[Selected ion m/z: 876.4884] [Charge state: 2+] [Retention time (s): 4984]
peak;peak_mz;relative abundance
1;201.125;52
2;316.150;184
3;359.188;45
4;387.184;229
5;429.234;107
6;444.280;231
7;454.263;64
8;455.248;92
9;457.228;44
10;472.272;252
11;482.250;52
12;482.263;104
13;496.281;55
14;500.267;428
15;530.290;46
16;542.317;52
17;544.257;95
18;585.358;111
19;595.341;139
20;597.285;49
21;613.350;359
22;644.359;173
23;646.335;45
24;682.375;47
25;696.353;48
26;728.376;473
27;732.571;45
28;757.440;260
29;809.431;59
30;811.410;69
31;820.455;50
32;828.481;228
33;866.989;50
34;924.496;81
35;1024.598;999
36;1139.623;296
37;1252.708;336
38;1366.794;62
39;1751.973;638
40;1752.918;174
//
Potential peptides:
1. LASDLIDPVALEAPLSK, 0.99
Mods: none
Chemical formula: C79H134N18O26
Calculated monoisotopic mass: 1750.9717 Da
Error: -5.4 ppm
Intensity explained: 83%
Source protein: Telomere-associated protein RIF1 (RIF1, E1BCK1)
Protein's organism: Bos taurus
Order taken from the database: L1-D4, P8-V9, E12-A13, P14-K17
Ions assigned: 316.150 [internal SDL], 359.188 [a4], 387.184 [b4], 429.234 [internal SDLI], 444.280 [y4], 457.228 [internal DLID], 472.272 [a5], 482.263 [b5-H2O], 500.267 [b5], 585.358 [a6], 595.341 [b6-H2O], 613.350 [b6], 644.359 [y6], 728.376 [b7], 757.440 [y7], 828.481 [y8], 924.496 [b9], 1024.598 [y10], 1139.623 [y11], 1252.708 [y12], 1751.973 [parent]

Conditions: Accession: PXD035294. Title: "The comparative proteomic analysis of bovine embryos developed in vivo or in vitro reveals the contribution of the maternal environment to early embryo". This one is from Bos taurus. Digestion: trypsin. Measured on timsTOF.